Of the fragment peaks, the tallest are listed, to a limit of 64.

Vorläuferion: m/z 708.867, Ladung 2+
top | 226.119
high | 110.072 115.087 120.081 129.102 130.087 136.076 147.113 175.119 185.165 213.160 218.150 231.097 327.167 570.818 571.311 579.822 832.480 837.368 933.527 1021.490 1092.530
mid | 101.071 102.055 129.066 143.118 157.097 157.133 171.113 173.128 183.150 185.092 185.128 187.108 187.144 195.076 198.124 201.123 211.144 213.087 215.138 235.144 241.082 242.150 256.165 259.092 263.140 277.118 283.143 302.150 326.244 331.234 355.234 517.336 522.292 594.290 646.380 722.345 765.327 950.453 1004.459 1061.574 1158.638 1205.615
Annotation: y1 +K (147.113) | y2 +A (218.150) | y3 +L (331.234) | y5 +SV (517.336) | y6 +E (646.380) | y8 +SV (832.480) | y9 +T (933.527) | y10 +Q (1061.574) | y11 +P (1158.638) | y11^2+ (579.822) | b2 +EE (259.092) | y1-H2O (129.102) | y1-NH3 (130.087) | y2-NH3 (201.123) | y10-H2O^2+ (522.292) | y11-H2O^2+ (570.818) | y11-NH3^2+ (571.311) | b2-H2O (241.082) | a1 (102.055) | a2 (231.097) | internal PQT (327.167) | Imm-Q (101.071)
ID: EEPQTSVESVLAK (0.99)
Monoisotopic mass: 1415.7144 Da | Intensity explained: 39% | Cleavages seen: 9 of 12 | From protein: Copine family protein 1 (cpna-1, H2KYS8) | Position in protein: 61-73 | Observed mass: 1415.719 Da

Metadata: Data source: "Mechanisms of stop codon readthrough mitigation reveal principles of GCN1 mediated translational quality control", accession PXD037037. Species in the dataset: Caenorhabditis elegans and Homo sapiens. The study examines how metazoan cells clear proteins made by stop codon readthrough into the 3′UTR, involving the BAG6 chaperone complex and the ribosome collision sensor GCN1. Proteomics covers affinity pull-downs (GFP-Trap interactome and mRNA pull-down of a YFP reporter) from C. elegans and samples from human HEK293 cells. Proteins were digested with trypsin. Mass spectrometer: Q Exactive HF. Fragmentation method: HCD.